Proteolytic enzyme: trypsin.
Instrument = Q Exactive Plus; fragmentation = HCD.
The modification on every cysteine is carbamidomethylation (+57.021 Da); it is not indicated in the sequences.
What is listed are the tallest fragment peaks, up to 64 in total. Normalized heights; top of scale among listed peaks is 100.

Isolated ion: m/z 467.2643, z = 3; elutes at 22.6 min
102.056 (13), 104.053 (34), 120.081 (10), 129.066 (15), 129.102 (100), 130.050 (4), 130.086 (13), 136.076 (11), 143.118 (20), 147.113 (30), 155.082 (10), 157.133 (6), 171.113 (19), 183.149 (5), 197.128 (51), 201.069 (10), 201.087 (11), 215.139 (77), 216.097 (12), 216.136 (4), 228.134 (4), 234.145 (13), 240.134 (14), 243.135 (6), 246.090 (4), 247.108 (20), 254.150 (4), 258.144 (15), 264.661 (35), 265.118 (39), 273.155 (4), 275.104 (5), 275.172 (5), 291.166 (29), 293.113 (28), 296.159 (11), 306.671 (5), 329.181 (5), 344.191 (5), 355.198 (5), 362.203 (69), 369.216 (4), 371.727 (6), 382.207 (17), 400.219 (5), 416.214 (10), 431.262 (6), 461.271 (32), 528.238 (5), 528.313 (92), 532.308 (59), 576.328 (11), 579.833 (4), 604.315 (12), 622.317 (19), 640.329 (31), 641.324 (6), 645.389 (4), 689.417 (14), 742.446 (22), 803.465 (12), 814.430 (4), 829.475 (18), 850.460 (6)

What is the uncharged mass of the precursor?
The m/z less the proton mass (1.00728), all multiplied by 3, is 1398.771 Da.

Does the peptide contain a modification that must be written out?
Nope.

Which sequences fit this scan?
EIAEKSPLAVAGSK - 99%

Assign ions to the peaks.
a1	102.056
int. AG	129.066
y1-H2O	129.102
y1-NH3	130.086
int. AV-CO	143.118
y1	147.113
int. AV	171.113
int. AE	201.087
a2	215.139
int. AGS	216.097
y2-H2O	216.136
int. VAG	228.134
y2	234.145
b2	243.135
y6-NH3^2	258.144
y3-H2O	273.155
y3	291.166
b3-H2O	296.159
int. AEK	329.181
y4-H2O	344.191
y4	362.203
y8^2	371.727
int. AEKS	416.214
y5	461.271
y6	532.308
b6-H2O	640.329
y7	645.389
y8	742.446
y9	829.475
b8-H2O	850.460